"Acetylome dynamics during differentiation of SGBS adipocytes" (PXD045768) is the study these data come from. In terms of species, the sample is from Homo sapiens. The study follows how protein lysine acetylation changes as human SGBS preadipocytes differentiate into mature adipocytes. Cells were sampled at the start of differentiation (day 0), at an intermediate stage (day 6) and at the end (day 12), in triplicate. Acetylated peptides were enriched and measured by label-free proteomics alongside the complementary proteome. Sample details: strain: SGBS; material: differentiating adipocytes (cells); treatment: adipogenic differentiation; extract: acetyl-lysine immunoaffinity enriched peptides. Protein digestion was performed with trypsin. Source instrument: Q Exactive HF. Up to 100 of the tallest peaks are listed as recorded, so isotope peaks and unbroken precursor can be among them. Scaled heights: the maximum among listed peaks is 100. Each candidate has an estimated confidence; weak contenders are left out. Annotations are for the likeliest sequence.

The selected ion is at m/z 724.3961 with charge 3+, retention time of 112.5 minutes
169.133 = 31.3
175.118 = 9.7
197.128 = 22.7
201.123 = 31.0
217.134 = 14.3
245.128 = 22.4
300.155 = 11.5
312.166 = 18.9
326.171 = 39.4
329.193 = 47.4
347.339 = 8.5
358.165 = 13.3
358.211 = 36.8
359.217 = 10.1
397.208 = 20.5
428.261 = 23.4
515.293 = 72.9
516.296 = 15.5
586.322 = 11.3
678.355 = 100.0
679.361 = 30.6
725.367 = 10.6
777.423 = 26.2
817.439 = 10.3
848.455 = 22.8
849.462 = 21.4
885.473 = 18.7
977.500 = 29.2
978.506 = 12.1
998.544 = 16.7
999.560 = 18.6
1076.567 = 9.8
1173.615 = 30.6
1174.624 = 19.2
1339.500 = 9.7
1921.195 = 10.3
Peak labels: y(1) +R (175.118), y(3) +PG (329.193), y(4) +V (428.261), y(5) +S (515.293), y(6) +Y (678.355), y(7) +V (777.423), y(8) +A (848.455), y(9) +E (977.500), y(10) +V (1076.567), y(11) +P (1173.615), b(3) +DLE (358.165), b(7) (885.473), b(8) +L (998.544), y(3)-NH3 (312.166), a(2) (201.123), PV-CO internal (169.133), PV internal (197.128), PF-CO internal (217.134), PF internal (245.128), EK(ac) internal (300.155), PVE internal (326.171), PFL internal (358.211), EK(ac)P internal (397.208), PFL internal iso1 (359.217), y(5) iso1 (516.296), y(6) iso1 (679.361), y(8) iso1 (849.462), y(9) iso1 (978.506), y(11) iso1 (1174.624)
Hits:
  DLEK(ac)PFLLPVEAVYSVPGR, probability 98%
Elemental formula: C102H159N23O29 | Theoretical neutral mass: 2170.1674 Da | Bonds covered: 12 of 18 | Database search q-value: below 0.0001 | Measured neutral mass: 2170.166 Da | Order not shown by the fragments: D1-E3, K4-L7, P17-G18